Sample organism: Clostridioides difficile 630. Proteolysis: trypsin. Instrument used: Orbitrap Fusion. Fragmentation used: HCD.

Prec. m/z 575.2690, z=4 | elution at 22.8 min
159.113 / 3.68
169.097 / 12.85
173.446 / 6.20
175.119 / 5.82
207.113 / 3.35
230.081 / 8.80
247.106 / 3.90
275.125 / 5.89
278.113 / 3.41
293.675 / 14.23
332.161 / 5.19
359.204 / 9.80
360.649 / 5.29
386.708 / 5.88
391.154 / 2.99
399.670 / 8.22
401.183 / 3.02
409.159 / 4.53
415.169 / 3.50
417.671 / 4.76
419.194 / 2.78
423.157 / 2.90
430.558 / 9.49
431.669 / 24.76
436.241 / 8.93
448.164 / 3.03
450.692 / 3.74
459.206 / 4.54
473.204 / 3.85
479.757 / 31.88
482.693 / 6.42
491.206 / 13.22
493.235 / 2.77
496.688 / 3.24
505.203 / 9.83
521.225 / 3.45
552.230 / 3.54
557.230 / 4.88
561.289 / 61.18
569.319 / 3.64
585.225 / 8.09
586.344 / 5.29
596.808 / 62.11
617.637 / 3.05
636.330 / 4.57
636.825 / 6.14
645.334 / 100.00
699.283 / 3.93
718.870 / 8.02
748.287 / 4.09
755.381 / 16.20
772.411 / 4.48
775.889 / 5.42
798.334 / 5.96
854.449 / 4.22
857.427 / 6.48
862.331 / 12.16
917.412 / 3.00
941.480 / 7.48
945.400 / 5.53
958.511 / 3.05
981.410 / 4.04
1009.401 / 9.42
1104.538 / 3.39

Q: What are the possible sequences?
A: YM[Oxidation]HHYNFPAYSVGEARPSR
Match confidence: 99%

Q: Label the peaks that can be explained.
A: 169.097 int(PA), 175.119 y1, 247.106 b2-CH4SO, 275.125 int(HH), 278.113 int(YN), 293.675 y5++, 332.161 int(PAY), 359.204 y3, 386.708 y7++, 419.194 int(PAYS), 423.157 b6-NH3++, 430.558 y12+++, 431.669 b6++, 436.241 y8++, 448.164 b3, 479.757 y9++, 496.688 b7-NH3++, 505.203 b7++, 521.225 b4-CH4SO, 552.230 int(HHYN), 557.230 a4, 561.289 y10++, 569.319 y5-NH3, 585.225 b4, 586.344 y5, 596.808 y11++, 617.637 y16+++, 636.330 y12-H2O++, 636.825 y12-NH3++, 645.334 y12++, 718.870 y13++, 748.287 b5, 755.381 y7-NH3, 772.411 y7, 775.889 y14++, 798.334 b6-CH4SO, 854.449 y8-NH3, 857.427 y15++, 862.331 b6, 941.480 y9-NH3, 945.400 b7-CH4SO, 958.511 y9, 981.410 a7, 1009.401 b7, 1104.538 y10-NH3